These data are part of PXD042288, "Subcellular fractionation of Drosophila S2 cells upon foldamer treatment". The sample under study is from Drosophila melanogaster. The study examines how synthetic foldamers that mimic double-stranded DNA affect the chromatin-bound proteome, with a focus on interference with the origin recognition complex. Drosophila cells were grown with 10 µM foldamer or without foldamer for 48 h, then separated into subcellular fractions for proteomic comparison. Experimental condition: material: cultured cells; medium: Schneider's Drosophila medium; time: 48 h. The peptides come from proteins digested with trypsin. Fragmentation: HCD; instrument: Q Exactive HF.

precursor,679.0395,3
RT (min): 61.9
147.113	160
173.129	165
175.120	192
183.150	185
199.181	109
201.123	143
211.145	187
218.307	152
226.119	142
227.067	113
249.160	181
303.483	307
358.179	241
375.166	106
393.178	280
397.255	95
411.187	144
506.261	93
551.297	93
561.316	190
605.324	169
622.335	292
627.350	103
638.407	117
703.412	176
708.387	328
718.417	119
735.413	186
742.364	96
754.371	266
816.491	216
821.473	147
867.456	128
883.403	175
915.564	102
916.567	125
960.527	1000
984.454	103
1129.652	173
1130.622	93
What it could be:
- IYTNLLPLM(+15.99)PQIAFTQR (0.90)
Theoretical neutral mass: 2034.0972 Da | Precursor mass error: -0.3 ppm | Matched intensity: 33% | Cleavages seen: 7 of 16 | Protein match: MMS19 nucleotide excision repair protein (Mms19, Q95U54) | Measured neutral mass: 2034.097 Da | Order not fixed by the main ion series: I1-L5, P7-M9, P10-Q11, F14-Q16
Ions assigned:
960.53 → y8
622.34 → y5
358.18 → int(PLM(+15.99))
175.12 → y1
735.41 → y6
249.16 → a2
605.32 → b5
718.42 → b6
551.30 → y4